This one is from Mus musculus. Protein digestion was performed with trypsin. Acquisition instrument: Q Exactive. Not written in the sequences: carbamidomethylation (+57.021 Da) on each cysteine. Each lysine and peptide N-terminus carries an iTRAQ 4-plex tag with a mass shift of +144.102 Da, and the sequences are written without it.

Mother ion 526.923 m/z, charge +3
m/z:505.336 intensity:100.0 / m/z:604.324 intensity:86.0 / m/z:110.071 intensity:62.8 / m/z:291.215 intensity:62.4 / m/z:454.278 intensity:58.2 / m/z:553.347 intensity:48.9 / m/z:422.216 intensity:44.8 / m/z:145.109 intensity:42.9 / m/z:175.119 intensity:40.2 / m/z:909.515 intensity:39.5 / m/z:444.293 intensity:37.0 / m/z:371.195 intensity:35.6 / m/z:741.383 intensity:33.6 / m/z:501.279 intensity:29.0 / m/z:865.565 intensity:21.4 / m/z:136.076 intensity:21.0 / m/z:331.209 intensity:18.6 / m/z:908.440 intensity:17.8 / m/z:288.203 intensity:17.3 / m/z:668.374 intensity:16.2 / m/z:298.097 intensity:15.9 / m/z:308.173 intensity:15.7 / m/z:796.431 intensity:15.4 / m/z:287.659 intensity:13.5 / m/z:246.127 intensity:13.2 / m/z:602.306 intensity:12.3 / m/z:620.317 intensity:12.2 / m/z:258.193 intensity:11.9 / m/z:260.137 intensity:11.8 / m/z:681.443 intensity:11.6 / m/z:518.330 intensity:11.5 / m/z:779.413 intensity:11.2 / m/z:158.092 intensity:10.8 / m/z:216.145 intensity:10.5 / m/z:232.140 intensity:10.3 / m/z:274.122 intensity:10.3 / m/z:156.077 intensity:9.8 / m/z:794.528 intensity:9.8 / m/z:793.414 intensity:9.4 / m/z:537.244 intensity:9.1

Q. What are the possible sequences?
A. YNPTW(diox)HCIVGR (confidence 90%)

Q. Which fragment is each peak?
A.
  604.324 y5
  110.071 imm H
  422.216 b2
  145.109 cleaved tag
  175.119 y1
  444.293 y4
  371.195 y6++
  741.383 y6
  136.076 imm Y
  331.209 y3
  298.097 int HC
  308.173 b1
  246.127 int CI-CO
  602.306 b4-H2O
  620.317 b4
  158.092 y1-NH3
  232.140 y2
  274.122 int CI

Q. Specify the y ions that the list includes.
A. y1, y2, y3, y4, y5 and y6.

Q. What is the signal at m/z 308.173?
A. Ion b1 is the peak at m/z 308.173: the first residue (Y), charge 1+.